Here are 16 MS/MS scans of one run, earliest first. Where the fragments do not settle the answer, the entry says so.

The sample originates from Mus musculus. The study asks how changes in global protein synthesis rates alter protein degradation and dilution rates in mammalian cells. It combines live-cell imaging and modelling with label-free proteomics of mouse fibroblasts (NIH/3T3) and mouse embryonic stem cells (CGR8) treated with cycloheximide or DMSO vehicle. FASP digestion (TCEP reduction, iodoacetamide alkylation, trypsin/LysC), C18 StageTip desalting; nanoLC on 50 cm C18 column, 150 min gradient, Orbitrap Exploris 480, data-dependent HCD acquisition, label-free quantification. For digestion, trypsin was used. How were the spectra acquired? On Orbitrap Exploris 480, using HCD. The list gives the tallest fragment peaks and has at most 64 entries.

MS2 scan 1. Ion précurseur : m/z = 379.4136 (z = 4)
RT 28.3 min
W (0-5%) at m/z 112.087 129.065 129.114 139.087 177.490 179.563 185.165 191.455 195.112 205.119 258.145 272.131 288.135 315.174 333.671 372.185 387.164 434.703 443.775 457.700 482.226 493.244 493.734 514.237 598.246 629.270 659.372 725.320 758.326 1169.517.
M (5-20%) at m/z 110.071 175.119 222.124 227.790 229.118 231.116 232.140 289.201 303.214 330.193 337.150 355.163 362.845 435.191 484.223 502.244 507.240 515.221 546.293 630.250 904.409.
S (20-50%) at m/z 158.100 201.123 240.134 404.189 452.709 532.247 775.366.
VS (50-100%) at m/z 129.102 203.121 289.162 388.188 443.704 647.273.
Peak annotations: -
Best candidate: not identified

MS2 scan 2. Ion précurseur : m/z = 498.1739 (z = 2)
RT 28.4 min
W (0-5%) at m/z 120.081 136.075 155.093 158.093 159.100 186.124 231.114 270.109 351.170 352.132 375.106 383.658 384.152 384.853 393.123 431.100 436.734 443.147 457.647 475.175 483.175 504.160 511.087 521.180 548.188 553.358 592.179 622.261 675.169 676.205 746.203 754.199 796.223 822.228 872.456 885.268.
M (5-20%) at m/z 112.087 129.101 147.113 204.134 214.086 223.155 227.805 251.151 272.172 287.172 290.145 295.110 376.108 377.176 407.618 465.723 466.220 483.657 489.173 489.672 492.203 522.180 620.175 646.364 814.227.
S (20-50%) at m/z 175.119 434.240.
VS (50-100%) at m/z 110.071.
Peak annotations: -
Best candidate: unidentified

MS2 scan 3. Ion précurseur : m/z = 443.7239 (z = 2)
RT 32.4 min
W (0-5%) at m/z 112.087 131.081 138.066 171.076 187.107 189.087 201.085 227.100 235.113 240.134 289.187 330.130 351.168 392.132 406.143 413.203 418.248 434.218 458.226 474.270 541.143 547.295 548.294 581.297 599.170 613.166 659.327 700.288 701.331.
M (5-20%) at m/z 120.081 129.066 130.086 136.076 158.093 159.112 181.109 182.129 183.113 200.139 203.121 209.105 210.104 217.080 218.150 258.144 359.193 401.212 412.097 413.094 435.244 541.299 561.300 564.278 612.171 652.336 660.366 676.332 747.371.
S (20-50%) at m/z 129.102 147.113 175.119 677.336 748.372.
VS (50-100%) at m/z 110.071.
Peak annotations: -
Best candidate: no reliable match

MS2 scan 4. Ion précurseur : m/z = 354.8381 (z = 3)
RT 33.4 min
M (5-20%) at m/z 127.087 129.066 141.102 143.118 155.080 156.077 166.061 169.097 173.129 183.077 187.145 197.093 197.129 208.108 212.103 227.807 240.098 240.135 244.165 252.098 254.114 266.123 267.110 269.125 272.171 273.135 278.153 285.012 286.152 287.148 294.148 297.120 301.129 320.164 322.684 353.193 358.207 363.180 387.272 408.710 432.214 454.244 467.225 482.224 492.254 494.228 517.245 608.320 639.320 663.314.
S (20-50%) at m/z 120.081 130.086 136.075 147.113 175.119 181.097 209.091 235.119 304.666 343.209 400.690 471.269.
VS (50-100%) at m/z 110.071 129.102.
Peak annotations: -
Best candidate: no confident match

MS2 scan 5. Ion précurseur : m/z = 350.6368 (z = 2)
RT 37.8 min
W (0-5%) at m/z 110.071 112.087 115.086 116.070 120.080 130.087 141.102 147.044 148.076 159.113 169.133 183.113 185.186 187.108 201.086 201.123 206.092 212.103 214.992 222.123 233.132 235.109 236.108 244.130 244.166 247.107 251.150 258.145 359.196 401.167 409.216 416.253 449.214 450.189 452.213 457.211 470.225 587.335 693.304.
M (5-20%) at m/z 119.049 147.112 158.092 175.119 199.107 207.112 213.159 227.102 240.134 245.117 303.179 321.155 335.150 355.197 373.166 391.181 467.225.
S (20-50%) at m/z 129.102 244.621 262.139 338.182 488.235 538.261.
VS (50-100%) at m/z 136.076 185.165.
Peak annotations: -
Best candidate: none found

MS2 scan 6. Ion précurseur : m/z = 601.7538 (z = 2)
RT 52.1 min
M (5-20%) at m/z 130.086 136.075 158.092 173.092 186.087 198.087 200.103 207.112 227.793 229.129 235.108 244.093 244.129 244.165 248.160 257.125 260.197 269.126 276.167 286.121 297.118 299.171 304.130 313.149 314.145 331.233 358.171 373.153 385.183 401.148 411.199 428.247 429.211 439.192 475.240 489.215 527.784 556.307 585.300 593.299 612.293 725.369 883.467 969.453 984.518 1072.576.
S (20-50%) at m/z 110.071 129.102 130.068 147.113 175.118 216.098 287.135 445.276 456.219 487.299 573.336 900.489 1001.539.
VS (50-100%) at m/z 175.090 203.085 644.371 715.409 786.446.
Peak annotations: -
Best candidate: not identified
Part of the spectrum fits: MATNAAAQNAIK, charge 2, m/z 602.31; its peaks: y1 at 147.113 | b2 at 203.085 | y2 at 260.197 | b3 at 304.130 | y3 at 331.233 | y4 at 445.276 | b5 at 489.215 | y5 at 573.336 | y6 at 644.371 | y7 at 715.409 | y8 at 786.446 | y9 at 900.489 | y10 at 1001.539 | y11 at 1072.576

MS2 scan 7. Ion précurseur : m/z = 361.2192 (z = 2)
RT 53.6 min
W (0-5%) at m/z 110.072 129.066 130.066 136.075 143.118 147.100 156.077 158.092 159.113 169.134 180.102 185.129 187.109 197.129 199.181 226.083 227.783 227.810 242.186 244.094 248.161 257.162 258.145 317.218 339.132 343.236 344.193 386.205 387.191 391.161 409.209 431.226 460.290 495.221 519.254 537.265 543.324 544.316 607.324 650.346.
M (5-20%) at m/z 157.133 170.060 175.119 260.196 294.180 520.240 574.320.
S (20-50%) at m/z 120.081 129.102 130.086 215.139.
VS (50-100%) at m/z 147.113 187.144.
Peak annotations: -
Best candidate: no reliable match

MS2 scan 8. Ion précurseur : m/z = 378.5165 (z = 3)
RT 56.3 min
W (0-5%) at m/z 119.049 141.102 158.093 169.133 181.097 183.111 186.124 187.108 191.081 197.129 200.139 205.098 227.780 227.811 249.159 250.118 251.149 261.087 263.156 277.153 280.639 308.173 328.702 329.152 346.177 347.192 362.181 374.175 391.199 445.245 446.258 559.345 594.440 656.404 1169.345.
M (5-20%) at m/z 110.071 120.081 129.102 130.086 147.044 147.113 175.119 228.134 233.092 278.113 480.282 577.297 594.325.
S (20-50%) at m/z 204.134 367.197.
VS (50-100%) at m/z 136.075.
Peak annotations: -
Best candidate: unassigned

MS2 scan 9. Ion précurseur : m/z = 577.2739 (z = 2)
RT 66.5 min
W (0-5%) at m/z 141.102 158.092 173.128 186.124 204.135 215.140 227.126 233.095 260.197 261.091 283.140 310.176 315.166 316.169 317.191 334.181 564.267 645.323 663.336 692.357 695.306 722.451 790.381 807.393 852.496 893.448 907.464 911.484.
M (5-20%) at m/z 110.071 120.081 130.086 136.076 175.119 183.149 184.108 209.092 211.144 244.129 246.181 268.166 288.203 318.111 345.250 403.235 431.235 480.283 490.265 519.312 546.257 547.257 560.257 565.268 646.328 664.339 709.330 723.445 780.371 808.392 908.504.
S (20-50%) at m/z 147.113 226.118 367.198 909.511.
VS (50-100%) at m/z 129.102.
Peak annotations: y1 at 175.119 | y2 at 288.203 | y6 at 709.330 | y7 at 780.371 | y8 at 893.448 | b2 at 261.091 | y1-17 at 158.092 | a2 at 233.095
Best candidate: EMLASC(cam)SSLR, probability 65%; else something unlisted, probability 35%

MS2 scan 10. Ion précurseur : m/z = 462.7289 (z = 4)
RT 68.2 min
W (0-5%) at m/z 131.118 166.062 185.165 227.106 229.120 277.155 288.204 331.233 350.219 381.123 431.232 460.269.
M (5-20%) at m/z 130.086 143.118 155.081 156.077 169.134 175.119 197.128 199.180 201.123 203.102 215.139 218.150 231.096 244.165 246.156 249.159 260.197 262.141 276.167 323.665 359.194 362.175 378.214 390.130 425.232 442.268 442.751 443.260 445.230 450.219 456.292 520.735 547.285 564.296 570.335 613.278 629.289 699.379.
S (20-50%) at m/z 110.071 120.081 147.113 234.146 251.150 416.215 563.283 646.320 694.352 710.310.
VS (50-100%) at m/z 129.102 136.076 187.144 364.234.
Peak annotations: -
Best candidate: unassigned

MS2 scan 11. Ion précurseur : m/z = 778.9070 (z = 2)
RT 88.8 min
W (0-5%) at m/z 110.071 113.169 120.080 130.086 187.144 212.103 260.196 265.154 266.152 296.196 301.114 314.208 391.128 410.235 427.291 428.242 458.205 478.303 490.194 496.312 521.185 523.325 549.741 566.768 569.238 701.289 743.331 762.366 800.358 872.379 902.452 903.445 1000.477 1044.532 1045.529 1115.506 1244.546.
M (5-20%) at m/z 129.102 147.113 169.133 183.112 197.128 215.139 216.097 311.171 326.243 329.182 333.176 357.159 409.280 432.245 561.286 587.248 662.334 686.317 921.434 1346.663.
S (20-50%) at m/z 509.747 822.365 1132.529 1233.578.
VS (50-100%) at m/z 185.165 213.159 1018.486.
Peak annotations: -
Best candidate: no confident match

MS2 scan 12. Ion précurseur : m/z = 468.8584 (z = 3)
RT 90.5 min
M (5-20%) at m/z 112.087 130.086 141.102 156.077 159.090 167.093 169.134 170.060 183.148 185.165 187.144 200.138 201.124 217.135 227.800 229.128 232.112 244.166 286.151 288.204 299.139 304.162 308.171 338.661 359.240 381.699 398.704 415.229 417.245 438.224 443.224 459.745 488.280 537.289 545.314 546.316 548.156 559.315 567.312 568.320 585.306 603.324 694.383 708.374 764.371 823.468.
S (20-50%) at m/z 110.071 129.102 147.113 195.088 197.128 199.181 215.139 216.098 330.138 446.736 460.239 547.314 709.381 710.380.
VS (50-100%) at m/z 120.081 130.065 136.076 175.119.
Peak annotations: -
Best candidate: no reliable match

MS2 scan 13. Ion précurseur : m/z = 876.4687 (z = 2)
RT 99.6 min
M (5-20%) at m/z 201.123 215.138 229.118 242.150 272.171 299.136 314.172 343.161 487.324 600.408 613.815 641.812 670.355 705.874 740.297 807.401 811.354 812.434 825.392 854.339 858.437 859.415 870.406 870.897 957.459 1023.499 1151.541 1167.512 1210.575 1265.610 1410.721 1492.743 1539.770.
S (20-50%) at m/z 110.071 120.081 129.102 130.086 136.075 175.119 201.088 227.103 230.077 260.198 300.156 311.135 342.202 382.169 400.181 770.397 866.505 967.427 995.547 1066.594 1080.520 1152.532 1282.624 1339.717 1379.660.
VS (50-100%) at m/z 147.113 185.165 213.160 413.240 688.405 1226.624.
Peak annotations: y1 at 147.113 | y2 at 260.198 | y4 at 487.324 | b10 at 1265.610 | b11 at 1379.660 | b12 at 1492.743 | y1-18 at 129.102 | y1-17 at 130.086 | H immonium at 110.071 | Y immonium at 136.075
Best candidate: LYHMM(ox)MSKKVNLIK, probability 10%; else LYHMMM(ox)SKKVNLIK, probability 10%; else LYHM(ox)MMSKKVNLIK, probability 5%; else something unlisted, probability 75%
The fragments leave the site open.

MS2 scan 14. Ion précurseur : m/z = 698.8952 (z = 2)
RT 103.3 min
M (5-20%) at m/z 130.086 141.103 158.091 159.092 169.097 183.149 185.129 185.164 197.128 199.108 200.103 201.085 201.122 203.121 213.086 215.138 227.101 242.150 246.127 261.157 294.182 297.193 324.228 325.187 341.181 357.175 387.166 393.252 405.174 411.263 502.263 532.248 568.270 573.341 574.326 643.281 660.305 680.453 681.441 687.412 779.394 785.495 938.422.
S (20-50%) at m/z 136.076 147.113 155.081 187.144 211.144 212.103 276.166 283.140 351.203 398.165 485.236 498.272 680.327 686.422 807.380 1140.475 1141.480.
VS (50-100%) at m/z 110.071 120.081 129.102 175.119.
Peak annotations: -
Best candidate: no reliable match

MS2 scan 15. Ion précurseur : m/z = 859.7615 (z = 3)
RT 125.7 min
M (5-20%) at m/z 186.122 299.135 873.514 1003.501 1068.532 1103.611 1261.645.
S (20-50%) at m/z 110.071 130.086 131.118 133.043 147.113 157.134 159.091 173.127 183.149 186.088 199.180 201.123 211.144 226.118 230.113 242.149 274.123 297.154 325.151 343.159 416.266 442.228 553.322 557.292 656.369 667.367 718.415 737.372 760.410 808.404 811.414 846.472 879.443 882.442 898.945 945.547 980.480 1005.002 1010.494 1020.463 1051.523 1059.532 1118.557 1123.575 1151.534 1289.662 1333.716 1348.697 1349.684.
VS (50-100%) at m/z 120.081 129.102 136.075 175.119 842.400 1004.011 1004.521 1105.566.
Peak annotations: -
Best candidate: none found

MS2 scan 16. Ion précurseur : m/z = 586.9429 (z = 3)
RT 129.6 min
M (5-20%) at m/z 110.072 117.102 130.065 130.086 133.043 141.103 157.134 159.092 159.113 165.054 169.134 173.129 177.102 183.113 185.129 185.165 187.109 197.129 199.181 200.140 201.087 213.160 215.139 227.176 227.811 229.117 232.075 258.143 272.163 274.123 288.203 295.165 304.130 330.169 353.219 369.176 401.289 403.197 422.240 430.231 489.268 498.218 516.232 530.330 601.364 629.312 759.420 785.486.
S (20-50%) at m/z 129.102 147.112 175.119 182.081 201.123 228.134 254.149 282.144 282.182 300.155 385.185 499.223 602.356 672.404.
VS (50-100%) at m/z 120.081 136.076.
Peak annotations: -
Best candidate: no confident match